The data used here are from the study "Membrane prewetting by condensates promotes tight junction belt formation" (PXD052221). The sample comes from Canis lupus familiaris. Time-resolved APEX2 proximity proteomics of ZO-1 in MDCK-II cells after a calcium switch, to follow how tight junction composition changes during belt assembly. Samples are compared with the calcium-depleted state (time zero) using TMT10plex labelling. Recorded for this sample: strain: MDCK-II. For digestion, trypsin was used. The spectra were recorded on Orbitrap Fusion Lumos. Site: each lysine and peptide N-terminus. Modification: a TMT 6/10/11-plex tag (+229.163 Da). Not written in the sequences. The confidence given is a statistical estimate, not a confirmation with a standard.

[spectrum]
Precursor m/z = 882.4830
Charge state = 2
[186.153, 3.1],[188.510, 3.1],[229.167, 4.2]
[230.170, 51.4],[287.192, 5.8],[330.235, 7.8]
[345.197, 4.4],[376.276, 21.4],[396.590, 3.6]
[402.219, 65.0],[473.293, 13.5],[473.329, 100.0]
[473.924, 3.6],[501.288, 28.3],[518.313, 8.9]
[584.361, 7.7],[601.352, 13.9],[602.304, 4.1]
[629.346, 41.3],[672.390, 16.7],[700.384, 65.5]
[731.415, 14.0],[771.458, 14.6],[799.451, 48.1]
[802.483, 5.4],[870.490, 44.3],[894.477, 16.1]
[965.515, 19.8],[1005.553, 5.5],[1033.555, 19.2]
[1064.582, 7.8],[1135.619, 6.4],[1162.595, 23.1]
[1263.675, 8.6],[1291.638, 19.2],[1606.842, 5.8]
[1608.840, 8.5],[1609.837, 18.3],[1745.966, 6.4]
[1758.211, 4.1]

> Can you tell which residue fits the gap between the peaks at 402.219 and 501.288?
The gap amounts to 99.069; the matching residue is valine (V) at residue mass 99.068.

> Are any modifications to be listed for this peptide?
Negative.

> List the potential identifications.
1. GDVQAVAYEEPK 0.99

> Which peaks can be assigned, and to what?
230.170: tag ion
287.192: b1
376.276: y1
402.219: b2
473.293: a3
473.329: y2
501.288: b3
584.361: y3-18
601.352: a4
629.346: b4
672.390: a5
700.384: b5
731.415: y4
771.458: a6
799.451: b6
870.490: b7
894.477: y5
965.515: y6
1005.553: a8
1033.555: b8
1064.582: y7
1135.619: y8
1162.595: b9
1263.675: y9
1291.638: b10